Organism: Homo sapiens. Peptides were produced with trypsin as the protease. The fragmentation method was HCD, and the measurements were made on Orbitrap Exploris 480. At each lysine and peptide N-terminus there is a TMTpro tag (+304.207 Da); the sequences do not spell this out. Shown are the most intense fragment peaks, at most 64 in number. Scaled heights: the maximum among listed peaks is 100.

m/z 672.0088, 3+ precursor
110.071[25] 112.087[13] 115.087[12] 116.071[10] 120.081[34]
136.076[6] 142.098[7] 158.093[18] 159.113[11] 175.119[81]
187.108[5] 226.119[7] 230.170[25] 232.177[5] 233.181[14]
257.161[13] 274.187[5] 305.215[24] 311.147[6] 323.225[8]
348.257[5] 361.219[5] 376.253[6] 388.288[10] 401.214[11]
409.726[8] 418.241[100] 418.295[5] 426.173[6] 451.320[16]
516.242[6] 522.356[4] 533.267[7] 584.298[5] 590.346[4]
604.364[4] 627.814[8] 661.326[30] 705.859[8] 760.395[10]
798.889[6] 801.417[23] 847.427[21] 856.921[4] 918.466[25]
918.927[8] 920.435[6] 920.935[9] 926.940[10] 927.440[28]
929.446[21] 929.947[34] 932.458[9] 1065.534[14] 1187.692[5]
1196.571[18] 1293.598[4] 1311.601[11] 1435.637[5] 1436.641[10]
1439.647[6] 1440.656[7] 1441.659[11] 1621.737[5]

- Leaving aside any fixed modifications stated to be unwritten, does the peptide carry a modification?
  No.

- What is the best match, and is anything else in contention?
  AGGGRDMFASVGADGSVR
Confidence in the match: secure, 99%
Competing matches: none

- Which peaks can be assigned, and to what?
  immonium R-NH3 112.09
immonium F 120.08
y1-NH3 158.09
int SV-CO 159.11
y1 175.12
int SV 187.11
y2-NH3 257.16
y2 274.19
whole tag 305.22
a1 348.26
y3 361.22
b1 376.25
y4-NH3 401.21
b6^2 409.73
y4 418.24
y5-NH3 516.24
y5 533.27
b9^2 584.30
b10^2 627.81
y7 661.33
b12^2 705.86
y8 760.40
b14^2 798.89
b6-NH3 801.42
y9 847.43
y10 918.47
b7-NH3 932.46
y11 1065.53
y12 1196.57
y13-H2O 1293.60
y13 1311.60
y17-NH3 1621.74

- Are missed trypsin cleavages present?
  1 left uncut: after R5.

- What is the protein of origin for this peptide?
  DDB1- and CUL4-associated factor 7 (DCAF7, P61962), residues 185 to 202.

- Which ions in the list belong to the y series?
  y1, y2, y3, y4, y5, y7, y8, y9, y10, y11, y12 and y13.

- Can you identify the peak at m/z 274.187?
  The ion y2 gives the peak at m/z 274.187; it corresponds to the last 2 residues (VR), charge 1+.